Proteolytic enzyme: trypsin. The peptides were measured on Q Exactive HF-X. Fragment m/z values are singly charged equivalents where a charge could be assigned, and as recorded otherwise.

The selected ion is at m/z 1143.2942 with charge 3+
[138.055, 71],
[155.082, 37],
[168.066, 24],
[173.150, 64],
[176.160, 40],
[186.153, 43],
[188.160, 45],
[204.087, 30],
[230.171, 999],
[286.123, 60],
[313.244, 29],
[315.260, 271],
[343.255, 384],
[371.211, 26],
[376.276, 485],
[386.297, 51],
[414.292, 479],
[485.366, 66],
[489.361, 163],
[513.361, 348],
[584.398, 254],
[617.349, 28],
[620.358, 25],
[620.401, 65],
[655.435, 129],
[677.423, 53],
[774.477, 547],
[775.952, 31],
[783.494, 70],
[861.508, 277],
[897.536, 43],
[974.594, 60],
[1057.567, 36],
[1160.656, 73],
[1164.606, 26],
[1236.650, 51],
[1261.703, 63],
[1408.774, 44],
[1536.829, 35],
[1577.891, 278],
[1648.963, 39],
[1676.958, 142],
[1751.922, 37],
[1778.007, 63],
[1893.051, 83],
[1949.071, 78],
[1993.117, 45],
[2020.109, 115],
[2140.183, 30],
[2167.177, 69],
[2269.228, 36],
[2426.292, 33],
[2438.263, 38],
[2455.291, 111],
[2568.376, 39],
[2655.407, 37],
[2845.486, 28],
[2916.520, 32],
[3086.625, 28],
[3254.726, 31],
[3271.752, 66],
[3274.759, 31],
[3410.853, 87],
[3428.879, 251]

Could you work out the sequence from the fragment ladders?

Neutral mass 3426.861 Da (precursor m/z 1143.2942, 3+).

y ions read from the C-terminal end; the starting point is water plus a proton (19.018):
y1 376.276: +357.258 = K(+229.16)
y2 489.361: +113.085 = L/I
y3 620.401: +131.040 = M
y4 677.423: +57.022 = G
y5 774.477: +97.054 = P
y6 861.508: +87.031 = S
y7 974.594: +113.086 = L/I
y 1160.656: +186.062 = tentatively W, or A + D, or E + G, order unknown
y 1261.703: +101.047 = T
y 1408.774: +147.071 = F
y 1536.829: +128.055 = tentatively Q, or A + G, order unknown
y 1751.922: +215.093 = tentatively N + T, or Q + S, order unknown
Last y ion to MH+: 1675.95 = an unassigned stretch

From the N-terminus, the b series, with one proton (1.007) as its origin:
b1 343.255: +342.248 = L/I with the terminal +229.16
b2 414.292: +71.037 = A
b3 513.361: +99.069 = V
b4 584.398: +71.037 = A
b5 655.435: +71.037 = A
b6 783.494: +128.059 = Q
b7 897.536: +114.042 = N
b8 1057.567: +160.031 = C(+57.02)
b10 1577.891: +520.324 = tentatively K(+229.16) + Y, order unknown
b11 1676.958: +99.067 = V
b12 1778.007: +101.049 = T
b14 1949.071: +171.064 = tentatively G + N, order unknown
b15 2020.109: +71.038 = A
b16 2167.177: +147.068 = F

Across the two ladders, b 1778.007 to the complement of y 1536.829: 114.04 = N
Across the two ladders, b 1949.071 to the complement of y 1536.829: 57.02 = G

So far the sequence reads (+229.16)-LAVAAQNC(+57.02)[520.324]VTNGAFT[186.062]LSPGMLK(+229.16), with masses in place of the unread parts. L stands for leucine or isoleucine, which have the same mass.

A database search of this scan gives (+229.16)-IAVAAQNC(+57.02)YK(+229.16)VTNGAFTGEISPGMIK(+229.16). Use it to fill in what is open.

The gap of 520.324 is YK(+229.16), calculated 520.321.
The gap of 186.062 is GE, calculated 186.064.
Calculated mass 3426.861 Da; observed 3426.861 Da.

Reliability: 0.99
Annotation: {"y1+": 376.276, "y2+": 489.361, "y3+": 620.401, "y4+": 677.423, "y5+": 774.477, "y6+": 861.508, "y7+": 974.594, "y9+": 1160.656, "y10+": 1261.703, "y11+": 1408.774, "y13+": 1536.829, "y15+": 1751.922, "b1+": 343.255, "b2+": 414.292, "b3+": 513.361, "b4+": 584.398, "b5+": 655.435, "b6+": 783.494, "b7+": 897.536, "b8+": 1057.567, "b10+": 1577.891, "b11+": 1676.958, "b12+": 1778.007, "b14+": 1949.071, "b15+": 2020.109, "b16+": 2167.177, "a1+": 315.260, "a2+": 386.297, "a3+": 485.366, "a11+": 1648.963, "internal PG": 155.082, "internal PGM": 286.123, "tag ion": 230.171}